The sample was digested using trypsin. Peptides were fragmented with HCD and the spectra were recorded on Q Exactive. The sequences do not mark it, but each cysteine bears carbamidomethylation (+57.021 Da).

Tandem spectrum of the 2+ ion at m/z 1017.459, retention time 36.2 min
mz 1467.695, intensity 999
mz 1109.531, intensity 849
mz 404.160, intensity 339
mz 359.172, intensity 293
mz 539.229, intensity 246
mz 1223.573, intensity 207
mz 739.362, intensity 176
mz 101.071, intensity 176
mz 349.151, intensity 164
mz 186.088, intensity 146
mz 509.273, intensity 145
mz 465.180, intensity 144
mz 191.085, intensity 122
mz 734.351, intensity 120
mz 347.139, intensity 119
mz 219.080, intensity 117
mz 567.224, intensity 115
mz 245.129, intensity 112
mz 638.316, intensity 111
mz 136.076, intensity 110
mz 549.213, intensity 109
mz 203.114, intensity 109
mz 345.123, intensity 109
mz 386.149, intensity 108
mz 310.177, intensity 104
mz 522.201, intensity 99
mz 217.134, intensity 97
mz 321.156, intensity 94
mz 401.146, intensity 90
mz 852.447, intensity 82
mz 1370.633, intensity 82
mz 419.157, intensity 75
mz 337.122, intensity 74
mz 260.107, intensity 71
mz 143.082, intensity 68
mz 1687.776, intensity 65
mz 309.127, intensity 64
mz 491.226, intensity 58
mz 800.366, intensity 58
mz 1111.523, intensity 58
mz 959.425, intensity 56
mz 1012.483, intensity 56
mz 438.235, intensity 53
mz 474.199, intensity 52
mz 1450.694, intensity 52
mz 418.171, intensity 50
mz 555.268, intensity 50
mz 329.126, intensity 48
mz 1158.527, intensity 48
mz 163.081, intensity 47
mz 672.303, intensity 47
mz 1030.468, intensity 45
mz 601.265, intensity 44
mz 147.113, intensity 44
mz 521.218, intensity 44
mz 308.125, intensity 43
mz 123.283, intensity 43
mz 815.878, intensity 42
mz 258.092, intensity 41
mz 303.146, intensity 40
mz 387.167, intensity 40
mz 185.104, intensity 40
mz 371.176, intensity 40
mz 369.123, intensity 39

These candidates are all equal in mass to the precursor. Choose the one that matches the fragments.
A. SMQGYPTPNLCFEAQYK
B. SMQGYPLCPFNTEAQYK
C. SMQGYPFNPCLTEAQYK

It's C: SMQGYPFNPCLTEAQYK. b and y ions matched to peaks: 14 for A, 15 for B and 20 for C.

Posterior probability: 0.99
Assigned peaks: [(147.113, "y1"), (310.177, "y2"), (438.235, "y3"), (509.273, "y4"), (638.316, "y5"), (739.362, "y6"), (852.447, "y7"), (1012.483, "y8"), (1109.531, "y9"), (555.268, "y9++"), (1223.573, "y10"), (1370.633, "y11"), (1467.695, "y12"), (734.351, "y12++"), (815.878, "y13++"), (1687.776, "y14"), (219.080, "b2"), (347.139, "b3"), (404.160, "b4"), (567.224, "b5"), (329.126, "b3-H2O"), (386.149, "b4-H2O"), (549.213, "b5-H2O"), (191.085, "a2"), (539.229, "a5"), (186.088, "internal QG"), (217.134, "internal PF-CO"), (245.129, "internal PF"), (258.092, "internal PC"), (260.107, "internal MQ"), (349.151, "internal QGY"), (359.172, "internal PFN"), (371.176, "internal PCL"), (601.265, "internal PCLTE"), (672.303, "internal PCLTEA"), (101.071, "imm(Q)"), (136.076, "imm(Y)")]